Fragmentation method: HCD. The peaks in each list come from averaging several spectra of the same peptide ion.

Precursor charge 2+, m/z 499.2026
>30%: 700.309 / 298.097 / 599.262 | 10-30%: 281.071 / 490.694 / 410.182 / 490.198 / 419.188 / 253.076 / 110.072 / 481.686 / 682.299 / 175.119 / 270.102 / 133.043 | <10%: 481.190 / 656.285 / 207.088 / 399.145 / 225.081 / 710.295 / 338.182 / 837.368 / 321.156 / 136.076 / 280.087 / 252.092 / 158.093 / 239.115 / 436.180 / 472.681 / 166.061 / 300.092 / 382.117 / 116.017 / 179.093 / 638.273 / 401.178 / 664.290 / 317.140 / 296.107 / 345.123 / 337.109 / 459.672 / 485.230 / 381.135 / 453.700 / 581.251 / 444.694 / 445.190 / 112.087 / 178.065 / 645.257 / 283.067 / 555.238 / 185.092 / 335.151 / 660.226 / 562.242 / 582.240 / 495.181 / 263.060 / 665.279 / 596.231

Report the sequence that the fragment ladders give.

Precursor m/z = 499.2026, charge = 2+, neutral mass = 996.391 Da.

y ions, from the C-terminus, starting at water plus a proton (19.018):
y1 175.119: +156.101 = R
y2 338.182: +163.063 = Y
y4 599.262: +261.080 = possibly M(+15.99) + N (order not shown)
y5 700.309: +101.047 = T
y6 837.368: +137.059 = H
Taking the last y ion from MH+ leaves 160.03 = possibly C + G (order not shown)

Reading from the N-terminal end, the b series starts at a proton (1.007):
b? 298.097: +297.090 = an unresolved gap
b? 399.145: +101.048 = T
b? 660.226: +261.081 = possibly M(+15.99) + N (order not shown)
Remaining mass between the last b ion and MH+ - H2O: 319.16 = possibly R + Y (order not shown)

Putting the steps together: {160.03}HT{261.081}YR. This is not a full sequence.

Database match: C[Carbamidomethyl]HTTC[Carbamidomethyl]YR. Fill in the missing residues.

C[Carbamidomethyl] accounts for the 160.03 gap (calc. 160.031).
TC[Carbamidomethyl] accounts for the 261.081 gap (calc. 261.078).
Its calculated mass is 996.391 Da, and the precursor gives 996.391.

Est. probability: 99%
Fragment matches: 175.119 is y1 +R | 338.182 is y2 +Y | 599.262 is y4 +TC[Carbamidomethyl] | 700.309 is y5 +T | 837.368 is y6 +H | 419.188 is y6 2+ | 298.097 is b2 +C[Carbamidomethyl]H | 399.145 is b3 +T | 660.226 is b5 +TC[Carbamidomethyl] | 158.093 is y1-NH3 | 321.156 is y2-NH3 | 481.190 is y3-NH3 | 581.251 is y4-H2O | 582.240 is y4-NH3 | 682.299 is y5-H2O | 410.182 is y6-H2O 2+ | 280.087 is b2-H2O | 381.135 is b3-H2O | 133.043 is a1 | 270.102 is a2 | 490.198 is parent-H2O 2+ | 490.694 is parent-NH3 2+ | 239.115 is int(HT) | 110.072 is imm. H | 112.087 is imm. R-NH3 | 136.076 is imm. Y